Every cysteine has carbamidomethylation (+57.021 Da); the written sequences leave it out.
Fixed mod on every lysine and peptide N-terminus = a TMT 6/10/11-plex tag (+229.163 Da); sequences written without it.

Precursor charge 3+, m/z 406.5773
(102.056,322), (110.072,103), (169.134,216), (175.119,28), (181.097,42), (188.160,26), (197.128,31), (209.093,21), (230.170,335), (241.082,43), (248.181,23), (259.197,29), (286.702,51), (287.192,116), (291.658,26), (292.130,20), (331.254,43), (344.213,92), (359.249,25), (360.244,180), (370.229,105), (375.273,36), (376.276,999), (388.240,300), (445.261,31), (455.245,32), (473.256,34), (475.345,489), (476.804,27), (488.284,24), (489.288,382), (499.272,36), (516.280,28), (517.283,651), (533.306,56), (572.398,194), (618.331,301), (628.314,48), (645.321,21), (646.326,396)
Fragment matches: 376.28 y1 +K | 475.35 y2 +V | 572.40 y3 +P | 286.70 y3++ | 287.19 b1 +G | 388.24 b2 +T | 517.28 b3 +E | 646.33 b4 +E | 359.25 y1-NH3 | 370.23 b2-H2O | 499.27 b3-H2O | 628.31 b4-H2O | 259.20 a1 | 360.24 a2 | 489.29 a3 | 618.33 a4 | 169.13 int. PV-CO | 197.13 int. PV | 102.06 imm E | 230.17 whole tag
First choice: GTEEPVK
ID confidence: almost certain
Error: +2.6 ppm
Share of listed intensity explained: 87%
From protein: Filamin-C (Flnc, Q8VHX6)
Organism: Mus musculus
Residues the ladder does not order: none

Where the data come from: Taxonomy: Mus musculus. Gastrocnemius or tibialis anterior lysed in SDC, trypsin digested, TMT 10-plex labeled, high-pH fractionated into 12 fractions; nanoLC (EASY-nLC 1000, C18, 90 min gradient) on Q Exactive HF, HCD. The digestion used trypsin. The mass spectrometer was Q Exactive HF.